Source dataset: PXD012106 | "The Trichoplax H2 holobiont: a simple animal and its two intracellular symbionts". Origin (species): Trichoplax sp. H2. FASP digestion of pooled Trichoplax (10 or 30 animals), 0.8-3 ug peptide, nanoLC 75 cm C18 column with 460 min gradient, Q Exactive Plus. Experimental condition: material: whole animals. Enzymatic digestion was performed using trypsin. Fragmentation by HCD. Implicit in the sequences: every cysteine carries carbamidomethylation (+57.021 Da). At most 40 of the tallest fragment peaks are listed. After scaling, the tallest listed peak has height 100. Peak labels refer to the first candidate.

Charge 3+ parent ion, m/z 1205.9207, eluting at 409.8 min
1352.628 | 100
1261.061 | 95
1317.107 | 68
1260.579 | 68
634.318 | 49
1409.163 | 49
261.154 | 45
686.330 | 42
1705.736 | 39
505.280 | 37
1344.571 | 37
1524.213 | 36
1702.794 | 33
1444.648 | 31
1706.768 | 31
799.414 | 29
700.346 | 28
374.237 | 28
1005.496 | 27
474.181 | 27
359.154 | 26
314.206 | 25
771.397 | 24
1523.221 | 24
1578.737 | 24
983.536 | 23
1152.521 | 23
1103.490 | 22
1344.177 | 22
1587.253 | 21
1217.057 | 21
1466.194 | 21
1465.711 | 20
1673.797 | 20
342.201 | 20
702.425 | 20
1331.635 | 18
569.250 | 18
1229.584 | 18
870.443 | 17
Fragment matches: 1352.628 [y24++]; 1317.107 [y23++]; 1260.579 [y22++]; 634.318 [y5+]; 1409.163 [y25++]; 261.154 [y2+]; 686.330 [b6+]; 1705.736 [y15+]; 505.280 [y4+]; 799.414 [b7+]; 374.237 [y3+]; 1005.496 [y9+]; 474.181 [TEQD internal]; 359.154 [TEQ internal]; 314.206 [b3+]; 1523.221 [y27++]; 1578.737 [y28-NH3++]; 983.536 [b9+]; 1152.521 [y20++]; 1587.253 [y28++]; 1217.057 [y21++]; 1465.711 [y26++]; 342.201 [DLL internal]; 1229.584 [y11+]
Candidate sequences:
* IVTEQDLLALSEVEQEISCQTSHSNAVEMINK (secure)
Formula: C151H251N41O57S2; Precursor error: -1.1 ppm; Backbone bonds with an ion: 17 of 31; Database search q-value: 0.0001; From protein: Vacuolar protein sorting-associated protein 45 (TRIADDRAFT_22566, B3RRU0); Residues: 340-371; Neutral mass: 3614.740 Da